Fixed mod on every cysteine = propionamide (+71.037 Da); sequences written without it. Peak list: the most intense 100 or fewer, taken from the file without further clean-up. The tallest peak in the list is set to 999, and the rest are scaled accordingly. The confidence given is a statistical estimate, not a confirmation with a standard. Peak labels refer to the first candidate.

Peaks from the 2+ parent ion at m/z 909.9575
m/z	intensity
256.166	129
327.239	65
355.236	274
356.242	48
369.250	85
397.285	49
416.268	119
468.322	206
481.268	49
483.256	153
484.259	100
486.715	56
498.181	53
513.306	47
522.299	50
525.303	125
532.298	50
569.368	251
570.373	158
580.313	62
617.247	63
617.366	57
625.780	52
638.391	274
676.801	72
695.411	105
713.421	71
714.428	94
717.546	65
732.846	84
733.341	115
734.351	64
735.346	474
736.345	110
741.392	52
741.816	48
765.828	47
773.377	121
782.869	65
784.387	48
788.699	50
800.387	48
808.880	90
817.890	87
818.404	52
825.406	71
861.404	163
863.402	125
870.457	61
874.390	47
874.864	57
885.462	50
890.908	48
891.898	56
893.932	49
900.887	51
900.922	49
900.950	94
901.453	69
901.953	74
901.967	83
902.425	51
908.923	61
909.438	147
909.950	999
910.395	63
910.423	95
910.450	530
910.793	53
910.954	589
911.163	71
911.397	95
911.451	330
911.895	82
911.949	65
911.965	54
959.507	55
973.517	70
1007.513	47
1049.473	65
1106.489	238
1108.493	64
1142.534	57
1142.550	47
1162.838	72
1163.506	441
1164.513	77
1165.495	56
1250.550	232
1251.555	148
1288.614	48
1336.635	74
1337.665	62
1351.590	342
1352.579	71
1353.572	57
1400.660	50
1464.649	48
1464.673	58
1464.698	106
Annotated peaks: y4 at 416.268, y7 +GM(ox)N(deam) at 735.346, y8 +Q at 863.402, y10 +DA at 1049.473, y11 +G at 1106.489, y12 +G at 1163.506, y13 +S at 1250.550, y13^2 at 625.780, y14 +T at 1351.590, y15 +L at 1464.673, y15^2 at 732.846, y17^2 +AV at 817.890, b3 +AIA at 256.166, b4 +V at 355.236, b5 +L at 468.322, b6 +T at 569.368, b8 +SG at 713.421, b10 +GD at 885.462, b14 at 1288.614, y16-18^2 at 773.377, y17-18^2 at 808.880, b7-18 at 638.391, b8-18 at 695.411, a4 at 327.239, parent-18^2 at 900.950, parent^2 at 909.950, b4+i at 356.242, b6+i at 570.373, y15^2+i at 733.341, y7+i at 736.345, parent-18^2+i at 901.453, parent-18^2+2i at 901.953, parent^2+i at 910.450, parent^2+2i at 910.954, parent^2+3i at 911.451, y12+i at 1164.513, y13+i at 1251.555
Sequence: AIAVLTSGGDAQGM(ox)N(deam)AAVR [very strong]
PTMs: oxidation on M14 and deamidation on N15
Error: +3.5 ppm
Share of listed intensity explained: 64%
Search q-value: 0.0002
Species: Homo sapiens

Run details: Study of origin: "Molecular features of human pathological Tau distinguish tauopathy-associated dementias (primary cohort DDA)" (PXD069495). Organism(s): Homo sapiens. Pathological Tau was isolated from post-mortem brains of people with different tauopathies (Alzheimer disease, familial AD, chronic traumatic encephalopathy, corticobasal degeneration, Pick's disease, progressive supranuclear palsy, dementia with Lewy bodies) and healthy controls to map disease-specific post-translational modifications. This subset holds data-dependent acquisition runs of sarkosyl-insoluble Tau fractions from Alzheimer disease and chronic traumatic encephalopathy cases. Sample details: material: cerebral cortex; clinical group: chronic traumatic encephalopathy; extract: sarkosyl-insoluble fraction. The peptides result from digestion with trypsin. Mass spectrometer used: timsTOF Pro.